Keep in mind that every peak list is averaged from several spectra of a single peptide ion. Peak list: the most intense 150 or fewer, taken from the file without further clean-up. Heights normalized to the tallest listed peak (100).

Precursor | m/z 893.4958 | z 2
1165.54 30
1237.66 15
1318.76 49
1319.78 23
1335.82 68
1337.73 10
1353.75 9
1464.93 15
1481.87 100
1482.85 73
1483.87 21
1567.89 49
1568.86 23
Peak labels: y9 (1318.76); b7 (1165.54); b9 (1335.82); y9 13C (1319.78)
Ranking:
1. [iTRAQ8plex]-YNIDEPEAVK[iTRAQ8plex] (prob. 90%)
Modified residues: an iTRAQ 8-plex tag on the N-terminus and an iTRAQ 8-plex tag on K10
Calculated monoisotopic mass: 1784.9770 Da
Intensity explained: 35%

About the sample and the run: Source organism: Arabidopsis thaliana. Fragmentation was carried out by CID. Fragment tolerance: 0.5 m/z.